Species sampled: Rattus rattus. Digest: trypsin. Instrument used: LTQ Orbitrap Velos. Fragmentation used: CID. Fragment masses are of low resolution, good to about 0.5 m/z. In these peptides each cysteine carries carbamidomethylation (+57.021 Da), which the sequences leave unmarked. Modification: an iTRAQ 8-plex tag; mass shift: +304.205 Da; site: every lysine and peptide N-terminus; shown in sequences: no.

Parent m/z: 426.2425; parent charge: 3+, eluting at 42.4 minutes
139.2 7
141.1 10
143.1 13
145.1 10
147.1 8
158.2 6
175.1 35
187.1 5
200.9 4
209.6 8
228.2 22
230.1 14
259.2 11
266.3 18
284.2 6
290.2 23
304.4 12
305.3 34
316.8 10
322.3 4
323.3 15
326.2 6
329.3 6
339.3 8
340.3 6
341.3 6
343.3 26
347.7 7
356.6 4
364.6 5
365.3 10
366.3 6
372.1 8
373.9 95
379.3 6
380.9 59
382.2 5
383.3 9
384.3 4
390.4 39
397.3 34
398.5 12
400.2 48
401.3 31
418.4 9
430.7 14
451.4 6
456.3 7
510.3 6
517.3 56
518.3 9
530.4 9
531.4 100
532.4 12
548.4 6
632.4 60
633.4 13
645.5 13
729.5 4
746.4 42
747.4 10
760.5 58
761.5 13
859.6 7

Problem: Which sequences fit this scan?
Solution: ILNDVQDR 0.99

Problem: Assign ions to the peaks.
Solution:
175.1,y1
290.2,y2
517.3,y4
259.2,y4 2+
632.4,y5
316.8,y5 2+
746.4,y6
373.9,y6 2+
418.4,b1
531.4,b2
266.3,b2 2+
645.5,b3
323.3,b3 2+
760.5,b4
380.9,b4 2+
859.6,b5
158.2,y1-NH3
390.4,a1
430.7,b5 2+ or y7 2+
518.3,y4 isotope
532.4,b2 isotope
633.4,y5 isotope
747.4,y6 isotope
761.5,b4 isotope